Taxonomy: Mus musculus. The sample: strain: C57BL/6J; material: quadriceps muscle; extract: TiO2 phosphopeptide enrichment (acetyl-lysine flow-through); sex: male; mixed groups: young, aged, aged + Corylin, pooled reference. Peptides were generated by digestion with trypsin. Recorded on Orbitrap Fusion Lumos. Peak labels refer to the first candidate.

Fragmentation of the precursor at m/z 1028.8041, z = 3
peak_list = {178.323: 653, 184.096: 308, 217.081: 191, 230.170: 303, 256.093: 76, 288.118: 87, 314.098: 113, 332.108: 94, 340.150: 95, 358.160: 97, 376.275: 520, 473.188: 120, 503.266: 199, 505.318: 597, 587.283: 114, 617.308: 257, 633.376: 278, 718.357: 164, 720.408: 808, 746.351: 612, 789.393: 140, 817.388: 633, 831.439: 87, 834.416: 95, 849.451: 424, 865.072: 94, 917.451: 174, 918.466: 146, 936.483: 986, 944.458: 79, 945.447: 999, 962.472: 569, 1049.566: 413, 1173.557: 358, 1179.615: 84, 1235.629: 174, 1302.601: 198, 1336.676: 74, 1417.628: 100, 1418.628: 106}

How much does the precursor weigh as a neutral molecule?
3083.390 Da, calculated as (m/z − 1.00728) × 3.

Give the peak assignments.
- b7, 945.447
- y6, 936.483
- y4, 720.408
- b6, 817.388
- b5, 746.351
- y2, 505.318
- y1, 376.275
- y5, 849.451
- y7, 1049.566
- b8, 1173.557
- tag ion, 230.170
- y3, 633.376
- b4, 617.308
- b3, 503.266
- b9, 1302.601
- int. SE, 217.081
- y9, 1235.629
- a7, 917.451
- a5, 718.357
- y6-H2O, 918.466
- a6, 789.393
- int. K[Succinyl]ED, 473.188
- b8(2+), 587.283
- int. EDS-H2O, 314.098
- b10 isotope, 1418.628
- b10, 1417.628
- int. K[Succinyl]E, 358.160
- int. K[Succinyl]E-H2O, 340.150
- int. EDS, 332.108
- int. TGE, 288.118
- y5-H2O, 831.439
- y10, 1336.676

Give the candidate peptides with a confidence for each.
[TMT6plex]-SGENEAQK[Succinyl]EDSEDTGELSESQEK[TMT6plex] - probable

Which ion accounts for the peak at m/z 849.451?
Peak at m/z 849.451, assigned y5: the last 5 residues (ESQEK), charge 1+.

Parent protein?
SH3 domain-binding glutamic acid-rich protein (Sh3bgr, Q9WUZ7), residues 136 to 158.

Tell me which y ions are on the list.
y1, y2, y3, y4, y5, y6, y7, y9 and y10.

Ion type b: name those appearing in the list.
b3, b4, b5, b6, b7, b8, b9 and b10.